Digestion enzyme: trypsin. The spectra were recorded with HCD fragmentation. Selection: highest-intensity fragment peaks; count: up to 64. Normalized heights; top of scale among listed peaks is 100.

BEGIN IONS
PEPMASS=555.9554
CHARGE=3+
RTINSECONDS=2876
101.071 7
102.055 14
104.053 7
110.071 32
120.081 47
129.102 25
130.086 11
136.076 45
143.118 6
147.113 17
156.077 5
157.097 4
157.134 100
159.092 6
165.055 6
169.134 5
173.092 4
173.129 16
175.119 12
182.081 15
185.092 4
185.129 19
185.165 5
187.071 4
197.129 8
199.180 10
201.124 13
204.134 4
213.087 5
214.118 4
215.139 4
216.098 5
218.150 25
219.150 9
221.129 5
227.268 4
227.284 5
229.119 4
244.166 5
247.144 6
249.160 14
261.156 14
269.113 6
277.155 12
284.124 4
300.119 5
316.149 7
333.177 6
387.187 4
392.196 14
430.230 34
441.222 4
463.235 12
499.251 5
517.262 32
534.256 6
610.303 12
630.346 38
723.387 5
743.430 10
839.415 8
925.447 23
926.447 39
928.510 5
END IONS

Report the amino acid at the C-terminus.
Lysine [K].

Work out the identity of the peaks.
mz,ion
147.11,y1 +K
218.15,y2 +A
333.18,y3 +D
430.23,y4 +P
517.26,y5 +S
630.35,y6 +I
743.43,y7 +I
928.51,y10 +GGA
247.14,b2 +VF
129.10,y1-H2O
130.09,y1-NH3
201.12,y2-NH3
316.15,y3-NH3
499.25,y5-H2O
219.15,a2
284.12,int PDA
300.12,int SPD
102.06,imm. E
120.08,imm. F

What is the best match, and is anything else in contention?
VFNTFEGGAIISPDAK
Certainty: 99%